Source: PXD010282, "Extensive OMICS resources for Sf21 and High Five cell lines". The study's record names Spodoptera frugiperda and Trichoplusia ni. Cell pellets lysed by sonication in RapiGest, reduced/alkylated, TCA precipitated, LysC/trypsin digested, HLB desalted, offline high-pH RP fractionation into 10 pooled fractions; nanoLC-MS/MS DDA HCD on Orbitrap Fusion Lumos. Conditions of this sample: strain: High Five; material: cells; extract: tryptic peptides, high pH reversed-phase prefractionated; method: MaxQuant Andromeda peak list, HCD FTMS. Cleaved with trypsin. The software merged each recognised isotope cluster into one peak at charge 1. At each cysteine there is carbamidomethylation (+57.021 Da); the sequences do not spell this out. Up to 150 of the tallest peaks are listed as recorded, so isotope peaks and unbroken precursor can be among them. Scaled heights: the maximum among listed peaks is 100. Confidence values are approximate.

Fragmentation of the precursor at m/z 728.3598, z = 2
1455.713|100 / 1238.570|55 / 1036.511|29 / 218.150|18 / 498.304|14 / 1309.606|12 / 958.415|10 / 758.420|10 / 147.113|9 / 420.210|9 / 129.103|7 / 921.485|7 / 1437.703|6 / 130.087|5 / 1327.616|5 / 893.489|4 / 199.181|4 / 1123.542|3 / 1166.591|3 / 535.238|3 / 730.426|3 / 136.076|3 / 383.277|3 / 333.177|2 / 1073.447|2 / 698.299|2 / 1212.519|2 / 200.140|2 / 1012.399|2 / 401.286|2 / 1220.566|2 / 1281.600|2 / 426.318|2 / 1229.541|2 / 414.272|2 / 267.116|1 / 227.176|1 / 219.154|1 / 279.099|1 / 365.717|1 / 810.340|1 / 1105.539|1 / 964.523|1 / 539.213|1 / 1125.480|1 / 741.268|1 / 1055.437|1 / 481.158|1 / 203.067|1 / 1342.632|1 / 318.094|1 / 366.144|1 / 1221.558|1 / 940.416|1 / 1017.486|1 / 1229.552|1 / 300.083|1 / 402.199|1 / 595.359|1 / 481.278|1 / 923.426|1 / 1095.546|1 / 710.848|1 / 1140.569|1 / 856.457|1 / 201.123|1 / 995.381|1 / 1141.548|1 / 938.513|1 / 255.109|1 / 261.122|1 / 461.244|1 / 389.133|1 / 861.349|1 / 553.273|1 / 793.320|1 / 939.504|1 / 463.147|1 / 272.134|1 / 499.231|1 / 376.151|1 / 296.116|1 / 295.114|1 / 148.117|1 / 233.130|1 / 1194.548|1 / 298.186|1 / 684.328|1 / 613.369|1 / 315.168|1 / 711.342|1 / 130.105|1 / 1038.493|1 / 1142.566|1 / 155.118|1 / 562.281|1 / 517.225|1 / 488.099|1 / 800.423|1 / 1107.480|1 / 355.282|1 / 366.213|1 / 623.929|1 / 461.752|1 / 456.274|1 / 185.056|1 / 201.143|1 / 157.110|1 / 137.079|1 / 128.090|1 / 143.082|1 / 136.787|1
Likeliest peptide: IIRDPYYDSDAK (confidence 0.99)
Matched intensity: 89%; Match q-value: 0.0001; Residues whose order the peaks leave open: none
Identified fragments: 1455.713 precursor; 1238.570 b10; 1036.511 b8; 218.150 y2; 498.304 b4; 1309.606 b11; 958.415 y8; 758.420 b6; 147.113 y1; 420.210 y4; 129.103 y1-H2O; 921.485 b7; 130.087 y1-NH3; 893.489 a7; 199.181 a2; 1123.542 b9; 535.238 y5; 730.426 a6; 136.076 immonium Y; 383.277 b3; 333.177 y3; 1073.447 y9; 698.299 y6; 1212.519 y10-NH3; 200.140 y2-H2O; 1220.566 b10-H2O; 1229.541 y10; 227.176 b2; 219.154 y2 M+1; 279.099 internal YD; 1105.539 b9-H2O; 539.213 internal DPYY; 741.268 internal PYYDSD; 1055.437 y9-H2O; 481.158 internal YDSD; 203.067 internal DS; 1342.632 y11; 318.094 internal DSD; 300.083 internal DSD-H2O; 402.199 y4-H2O; 595.359 b5; 481.278 b4-NH3; 1095.546 a9; 201.123 y2-NH3; 261.122 internal PY; 461.244 b7++; 389.133 internal DSDA; 553.273 b9-H2O++; 272.134 internal RD; 376.151 internal DPY; 148.117 y1 M+1; 233.130 internal PY-CO; 315.168 y3-H2O; 130.105 y1-H2O M+1; 562.281 b9++; 517.225 y5-H2O; 355.282 a3; 185.056 internal DS-H2O; 201.143 y2-H2O M+1; 137.079 immonium Y M+1